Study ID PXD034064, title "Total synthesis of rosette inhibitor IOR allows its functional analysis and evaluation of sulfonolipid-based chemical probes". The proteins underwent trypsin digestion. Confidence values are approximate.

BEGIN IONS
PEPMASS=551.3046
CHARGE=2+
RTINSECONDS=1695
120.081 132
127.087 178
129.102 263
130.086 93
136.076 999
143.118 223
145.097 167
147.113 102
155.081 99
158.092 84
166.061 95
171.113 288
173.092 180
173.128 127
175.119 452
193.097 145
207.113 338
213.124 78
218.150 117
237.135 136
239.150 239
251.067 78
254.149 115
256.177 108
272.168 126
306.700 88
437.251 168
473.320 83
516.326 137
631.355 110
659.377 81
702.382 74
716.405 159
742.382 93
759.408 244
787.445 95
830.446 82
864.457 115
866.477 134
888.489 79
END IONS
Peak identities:
175.119 → y1
516.326 → y4
631.355 → y5
702.382 → y6
759.408 → y7
830.446 → y8
171.113 → b2
158.092 → y1-NH3
742.382 → y7-NH3
254.149 → b3-H2O
143.118 → a2
First choice: VATAGADGK[+43.0058]LR
P(correct): 0.85
Calculated monoisotopic mass: 1100.5938 Da | Bonds covered: 7 of 10 | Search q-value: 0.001 | Source protein: Uncharacterized protein (PTSG_07541, F2UH23) | Species: Salpingoeca rosetta | Neutral mass: 1100.595 Da